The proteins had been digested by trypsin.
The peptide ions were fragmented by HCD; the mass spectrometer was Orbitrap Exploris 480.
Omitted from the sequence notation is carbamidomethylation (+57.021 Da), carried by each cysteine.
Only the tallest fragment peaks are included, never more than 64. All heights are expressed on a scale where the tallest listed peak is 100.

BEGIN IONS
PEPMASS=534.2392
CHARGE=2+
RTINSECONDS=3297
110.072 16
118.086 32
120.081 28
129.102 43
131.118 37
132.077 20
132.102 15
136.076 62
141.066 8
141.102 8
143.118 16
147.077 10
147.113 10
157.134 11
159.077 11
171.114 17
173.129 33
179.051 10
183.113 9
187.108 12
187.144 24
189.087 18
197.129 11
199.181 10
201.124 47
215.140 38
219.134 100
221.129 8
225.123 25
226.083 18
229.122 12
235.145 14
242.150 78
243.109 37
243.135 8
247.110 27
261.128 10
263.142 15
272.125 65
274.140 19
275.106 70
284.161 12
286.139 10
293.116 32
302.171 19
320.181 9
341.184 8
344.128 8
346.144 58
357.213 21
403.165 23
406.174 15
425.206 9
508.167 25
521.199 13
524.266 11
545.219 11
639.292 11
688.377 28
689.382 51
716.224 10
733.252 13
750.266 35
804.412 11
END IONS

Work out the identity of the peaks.
118.086: y1 +V
219.134: y2 +T
243.109: b2 +NQ
406.174: b3 +Y
521.199: b4 +D
750.266: b6 +ND
201.124: y2-H2O
226.083: b2-NH3
508.167: int YDND
136.076: immonium Y

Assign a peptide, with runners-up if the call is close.
NQYDNDVTV
ID confidence: 0.99
Close rivals: none